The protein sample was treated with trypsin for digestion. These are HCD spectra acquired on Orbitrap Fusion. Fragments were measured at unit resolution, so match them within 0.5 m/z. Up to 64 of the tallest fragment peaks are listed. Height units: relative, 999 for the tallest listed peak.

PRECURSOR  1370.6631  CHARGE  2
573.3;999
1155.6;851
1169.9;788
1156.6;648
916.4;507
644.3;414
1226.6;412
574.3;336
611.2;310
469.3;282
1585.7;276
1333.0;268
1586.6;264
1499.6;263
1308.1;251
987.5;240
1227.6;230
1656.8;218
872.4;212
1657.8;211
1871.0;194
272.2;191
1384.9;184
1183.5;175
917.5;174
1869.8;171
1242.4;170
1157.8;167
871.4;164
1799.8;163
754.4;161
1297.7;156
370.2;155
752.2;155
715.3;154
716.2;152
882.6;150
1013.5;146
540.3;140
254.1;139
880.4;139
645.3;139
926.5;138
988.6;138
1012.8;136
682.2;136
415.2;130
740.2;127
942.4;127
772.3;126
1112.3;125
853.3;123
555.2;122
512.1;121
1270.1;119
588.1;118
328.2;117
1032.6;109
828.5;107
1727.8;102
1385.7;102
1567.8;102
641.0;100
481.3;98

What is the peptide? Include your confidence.
LASMPSGGAVAAAASGGSAAPAAGGSAAPAEEK
Certainty: very high

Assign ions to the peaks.
573.3: y5
715.3: y7
916.4: y10
987.5: y11
1226.6: y14
1297.7: y15
1656.8: y20
1727.8: y21
1869.8: y23
1169.9: y29++
272.2: b3
772.3: b9
871.4: b10
942.4: b11
1013.5: b12
555.2: y5-H2O
926.5: y23-H2O++
254.1: b3-H2O
754.4: b9-H2O
853.3: b10-H2O
644.3: y6 or b7
1155.6: y13 or b14
1567.8: b20-H2O or y19-H2O
1585.7: y19 or b20
574.3: y5 13C
917.5: y10 13C
988.6: y11 13C
1227.6: y14 13C
1657.8: y20 13C

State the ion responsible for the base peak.
Peak at m/z 573.3, assigned y5: the last 5 residues (PAEEK), charge 1+.

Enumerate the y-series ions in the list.
y5, y7, y10, y11, y14, y15, y20, y21, y23 and y29.

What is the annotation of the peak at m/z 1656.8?
The peak at m/z 1656.8 is y20: the last 20 residues (ASGGSAAPAAGGSAAPAEEK), charge 1+.